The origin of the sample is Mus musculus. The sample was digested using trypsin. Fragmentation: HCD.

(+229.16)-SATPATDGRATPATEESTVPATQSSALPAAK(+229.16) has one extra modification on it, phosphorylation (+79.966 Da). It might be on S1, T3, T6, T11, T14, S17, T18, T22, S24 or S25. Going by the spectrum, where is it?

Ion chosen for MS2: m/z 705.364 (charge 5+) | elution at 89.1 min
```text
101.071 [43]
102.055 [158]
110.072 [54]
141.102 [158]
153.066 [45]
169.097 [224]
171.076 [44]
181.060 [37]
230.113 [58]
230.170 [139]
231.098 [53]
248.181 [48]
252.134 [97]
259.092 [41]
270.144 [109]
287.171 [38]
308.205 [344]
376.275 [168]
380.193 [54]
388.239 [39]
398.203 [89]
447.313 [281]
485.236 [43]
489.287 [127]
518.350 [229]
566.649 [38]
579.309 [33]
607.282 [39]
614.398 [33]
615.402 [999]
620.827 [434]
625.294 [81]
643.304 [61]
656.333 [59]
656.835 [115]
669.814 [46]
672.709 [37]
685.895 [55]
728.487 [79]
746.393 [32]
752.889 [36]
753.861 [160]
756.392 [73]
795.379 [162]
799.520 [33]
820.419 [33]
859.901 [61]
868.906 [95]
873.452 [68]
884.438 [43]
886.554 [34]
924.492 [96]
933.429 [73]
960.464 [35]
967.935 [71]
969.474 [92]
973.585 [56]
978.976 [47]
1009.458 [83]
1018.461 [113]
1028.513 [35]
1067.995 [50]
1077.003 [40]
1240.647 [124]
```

The residue carrying it is T11: (+229.16)-SATPATDGRAT(+79.97)PATEESTVPATQSSALPAAK(+229.16). The fragment evidence, b11^2+ at 669.814 and b13^2+ at 753.861, agrees with T11 but not with T14. The evidence from b10^2+ at 579.309 and b7 at 873.452 fits T11 and not T6. It is T11, and not S17, that fits b13^2+ at 753.861, b15^2+ at 868.906 and b16^2+ at 933.429.

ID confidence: confident
Peak annotations:
  101.071 Imm-Q
  102.055 Imm-E
  141.102 internal PA-CO
  169.097 internal PA
  230.113 internal TQ
  230.170 whole tag
  231.098 internal TE
  252.134 internal ATP-H2O
  259.092 internal EE
  270.144 internal ATP
  308.205 y4^2+
  376.275 y1
  388.239 b2
  398.203 internal PATQ
  447.313 y2
  485.236 internal PATQS
  489.287 b3
  518.350 y3
  579.309 b10^2+
  615.402 y4
  620.827 b11-H3PO4^2+
  669.814 b11^2+
  685.895 y12^2+
  728.487 y5
  753.861 b13^2+
  795.379 b14-H2O^2+
  799.520 y6
  859.901 b15-H2O^2+
  868.906 b15^2+
  873.452 b7
  884.438 b16-H3PO4^2+
  886.554 y7
  933.429 b16^2+
  967.935 b17-H2O^2+
  973.585 y8
  1018.461 b18-H2O^2+
  1067.995 b19-H2O^2+
  1077.003 b19^2+
  1240.647 b11-H3PO4